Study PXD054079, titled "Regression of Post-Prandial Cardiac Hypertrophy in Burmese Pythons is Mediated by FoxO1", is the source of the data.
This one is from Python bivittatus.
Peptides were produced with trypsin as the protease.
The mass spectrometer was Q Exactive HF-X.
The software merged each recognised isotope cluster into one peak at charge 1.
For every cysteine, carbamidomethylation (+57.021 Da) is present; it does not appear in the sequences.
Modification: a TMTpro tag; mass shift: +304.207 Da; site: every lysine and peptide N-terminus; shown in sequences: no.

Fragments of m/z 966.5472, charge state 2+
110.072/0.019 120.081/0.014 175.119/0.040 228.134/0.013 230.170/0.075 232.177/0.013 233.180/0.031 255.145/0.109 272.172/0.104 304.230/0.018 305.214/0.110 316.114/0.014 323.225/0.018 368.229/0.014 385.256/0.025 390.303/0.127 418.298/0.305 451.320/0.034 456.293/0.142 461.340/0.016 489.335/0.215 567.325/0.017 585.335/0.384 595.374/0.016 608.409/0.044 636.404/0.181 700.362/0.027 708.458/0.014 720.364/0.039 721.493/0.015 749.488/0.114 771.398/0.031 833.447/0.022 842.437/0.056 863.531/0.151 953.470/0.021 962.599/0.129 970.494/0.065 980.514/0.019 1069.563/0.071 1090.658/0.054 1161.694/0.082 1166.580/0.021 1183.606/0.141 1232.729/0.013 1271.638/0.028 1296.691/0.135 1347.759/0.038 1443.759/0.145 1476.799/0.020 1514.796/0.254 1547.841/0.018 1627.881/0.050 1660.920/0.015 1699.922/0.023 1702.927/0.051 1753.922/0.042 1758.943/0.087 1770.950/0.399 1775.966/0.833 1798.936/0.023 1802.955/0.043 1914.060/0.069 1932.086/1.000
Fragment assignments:
175.12	y1 +R
272.17	y2 +P
385.26	y3 +L
456.29	y4 +A
585.34	y5 +E
700.36	y6 +D
771.40	y7 +A
842.44	y8 +A
970.49	y9 +Q
1069.56	y10 +V
1183.61	y11 +N
1296.69	y12 +L
1443.76	y13 +F
1514.80	y14 +A
418.30	b1 +L
489.34	b2 +A
636.40	b3 +F
749.49	b4 +L
863.53	b5 +N
962.60	b6 +V
1090.66	b7 +Q
1161.69	b8 +A
1232.73	b9 +A
1347.76	b10 +D
1476.80	b11 +E
1547.84	b12 +A
1660.92	b13 +L
255.15	y2-NH3
368.23	y3-NH3
567.33	y5-H2O
953.47	y9-NH3
1166.58	y11-NH3
390.30	a1
461.34	a2
608.41	a3
721.49	a4
1932.09	parent
228.13	LN internal
316.11	ADE internal
120.08	imm. F
305.21	intact tag
Candidate: LAFLNVQAADEALPR, 0.99
Modified residues: only the fixed ones | Mass error: -0.1 ppm | Explained intensity: 70% | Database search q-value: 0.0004